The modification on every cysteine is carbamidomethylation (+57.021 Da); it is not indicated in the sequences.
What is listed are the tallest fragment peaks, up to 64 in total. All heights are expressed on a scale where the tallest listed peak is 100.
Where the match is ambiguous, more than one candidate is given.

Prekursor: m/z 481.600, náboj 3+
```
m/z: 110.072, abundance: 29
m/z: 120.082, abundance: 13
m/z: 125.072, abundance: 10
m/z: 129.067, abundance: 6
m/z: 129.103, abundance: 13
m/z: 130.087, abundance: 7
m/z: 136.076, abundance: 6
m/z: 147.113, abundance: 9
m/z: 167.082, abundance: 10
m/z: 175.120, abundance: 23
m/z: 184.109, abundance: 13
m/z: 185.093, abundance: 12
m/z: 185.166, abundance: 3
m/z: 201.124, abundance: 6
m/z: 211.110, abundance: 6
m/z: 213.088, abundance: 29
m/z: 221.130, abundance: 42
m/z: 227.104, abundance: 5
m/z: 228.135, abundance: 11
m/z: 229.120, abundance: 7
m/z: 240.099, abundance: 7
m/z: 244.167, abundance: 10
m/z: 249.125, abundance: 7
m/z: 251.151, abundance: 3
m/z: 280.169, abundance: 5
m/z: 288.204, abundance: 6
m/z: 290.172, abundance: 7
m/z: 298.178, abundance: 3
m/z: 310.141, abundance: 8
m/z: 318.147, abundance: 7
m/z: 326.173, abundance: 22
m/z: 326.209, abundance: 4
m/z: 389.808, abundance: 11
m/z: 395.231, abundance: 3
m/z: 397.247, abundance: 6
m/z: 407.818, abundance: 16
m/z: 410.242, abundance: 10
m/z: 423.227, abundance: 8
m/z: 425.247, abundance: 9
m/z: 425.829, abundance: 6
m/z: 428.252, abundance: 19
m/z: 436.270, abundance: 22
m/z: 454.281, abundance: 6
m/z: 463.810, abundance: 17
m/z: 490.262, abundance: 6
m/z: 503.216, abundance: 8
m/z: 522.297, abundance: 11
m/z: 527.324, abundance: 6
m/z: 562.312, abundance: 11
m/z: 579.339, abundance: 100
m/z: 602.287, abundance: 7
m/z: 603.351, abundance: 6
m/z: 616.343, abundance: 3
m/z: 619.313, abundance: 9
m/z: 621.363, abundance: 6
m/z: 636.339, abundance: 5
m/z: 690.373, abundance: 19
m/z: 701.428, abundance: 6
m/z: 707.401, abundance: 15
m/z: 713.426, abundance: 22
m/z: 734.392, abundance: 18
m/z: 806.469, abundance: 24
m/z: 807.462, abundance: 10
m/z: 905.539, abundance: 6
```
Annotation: 110.072 imm(H), 175.120 y1, 185.093 a2, 213.088 b2, 288.204 y2, 290.172 y5^2, 310.141 b3, 326.173 internal-PDI, 423.227 internal-PPDI, 522.297 internal-PPDIV, 562.312 y5-NH3, 579.339 y5, 619.313 b6-H2O, 621.363 internal-PPDIVV, 690.373 y6-NH3, 707.401 y6, 806.469 y7, 905.539 y8
Match: N(+0.98)PPDIVVQPGHIR (prob. 98%)
Calculated mass: 1441.7678 Da | Taxon: Homo sapiens | Precursor neutral mass: 1441.778 Da | Residues whose order the peaks leave open: N1-P2, D4-I5, P9-H11

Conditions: The sample was obtained from Homo sapiens. Proteins were subjected to digestion with trypsin. Fragmentation was carried out by HCD.